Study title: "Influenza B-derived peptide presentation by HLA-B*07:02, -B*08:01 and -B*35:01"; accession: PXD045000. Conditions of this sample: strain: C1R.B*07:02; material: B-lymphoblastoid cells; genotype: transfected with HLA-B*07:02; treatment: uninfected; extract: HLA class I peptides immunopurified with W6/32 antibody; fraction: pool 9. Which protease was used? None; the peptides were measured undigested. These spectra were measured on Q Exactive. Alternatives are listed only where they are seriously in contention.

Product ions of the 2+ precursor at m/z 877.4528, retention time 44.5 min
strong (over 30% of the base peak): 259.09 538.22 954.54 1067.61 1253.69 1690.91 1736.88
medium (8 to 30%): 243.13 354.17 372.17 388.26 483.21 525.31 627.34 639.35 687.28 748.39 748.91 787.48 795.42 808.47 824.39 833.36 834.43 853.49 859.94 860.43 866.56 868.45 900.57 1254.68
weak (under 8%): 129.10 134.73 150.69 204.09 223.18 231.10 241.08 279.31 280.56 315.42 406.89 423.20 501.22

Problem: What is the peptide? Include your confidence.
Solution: EELEGEITTLNHKLQ
Chance of being right: 0.99

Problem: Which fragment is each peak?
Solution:
m/z 388.26: y3
m/z 525.31: y4
m/z 639.35: y5
m/z 853.49: y7
m/z 954.54: y8
m/z 1067.61: y9
m/z 1253.69: y11
m/z 627.34: y11^2
m/z 259.09: b2
m/z 372.17: b3
m/z 501.22: b4
m/z 687.28: b6
m/z 243.13: y2-NH3
m/z 241.08: b2-H2O
m/z 354.17: b3-H2O
m/z 483.21: b4-H2O
m/z 795.42: b14-H2O^2
m/z 231.10: a2
m/z 868.45: p-H2O^2

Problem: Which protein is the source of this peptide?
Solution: Bone marrow stromal antigen 2 (BST2, Q10589), residues 114 to 128.

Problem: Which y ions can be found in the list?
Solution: y3, y4, y5, y7, y8, y9 and y11.

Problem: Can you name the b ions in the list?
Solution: b2, b3, b4 and b6.

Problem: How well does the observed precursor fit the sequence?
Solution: The deviation from the calculated m/z of 877.4520 is +0.9 ppm.